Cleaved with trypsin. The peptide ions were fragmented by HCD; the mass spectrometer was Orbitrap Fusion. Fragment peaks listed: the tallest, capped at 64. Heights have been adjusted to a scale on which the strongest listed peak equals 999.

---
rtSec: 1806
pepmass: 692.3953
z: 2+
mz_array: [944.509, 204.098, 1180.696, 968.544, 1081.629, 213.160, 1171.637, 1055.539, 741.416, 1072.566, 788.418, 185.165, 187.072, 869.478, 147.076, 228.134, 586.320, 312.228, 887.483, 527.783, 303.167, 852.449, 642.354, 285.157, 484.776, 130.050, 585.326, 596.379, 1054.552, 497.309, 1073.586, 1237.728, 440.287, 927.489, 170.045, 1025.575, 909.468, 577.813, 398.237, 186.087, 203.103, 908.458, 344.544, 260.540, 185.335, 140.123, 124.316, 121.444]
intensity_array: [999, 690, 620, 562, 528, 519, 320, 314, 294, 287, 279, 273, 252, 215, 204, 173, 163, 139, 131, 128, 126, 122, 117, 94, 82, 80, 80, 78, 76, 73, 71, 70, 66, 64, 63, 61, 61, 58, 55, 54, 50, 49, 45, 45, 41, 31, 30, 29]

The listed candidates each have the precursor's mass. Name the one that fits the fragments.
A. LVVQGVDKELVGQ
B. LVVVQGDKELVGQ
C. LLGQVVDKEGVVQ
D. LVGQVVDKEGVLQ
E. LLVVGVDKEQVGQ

A, which is LVVQGVDKELVGQ. Matched b and y ions: 19 for A, 15 for B, 2 for C, 13 for D and 6 for E.

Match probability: 99%
Marked peaks:
* 130.05 = y1-NH3
* 147.08 = y1
* 185.17 = a2
* 186.09 = y2-H2O
* 187.07 = y2-NH3
* 204.10 = y2
* 213.16 = b2
* 228.13 = VQ internal
* 285.16 = y3-H2O
* 303.17 = y3
* 312.23 = b3
* 440.29 = b4
* 484.78 = b9 2+
* 497.31 = b5
* 527.78 = y10-H2O 2+
* 577.81 = y11-NH3 2+
* 586.32 = y11 2+
* 596.38 = b6
* 788.42 = y7
* 869.48 = y8-H2O
* 887.48 = y8
* 927.49 = y9-NH3
* 944.51 = y9
* 968.54 = b9
* 1054.55 = y10-H2O
* 1055.54 = y10-NH3
* 1072.57 = y10
* 1081.63 = b10
* 1171.64 = y11
* 1180.70 = b11
* 1237.73 = b12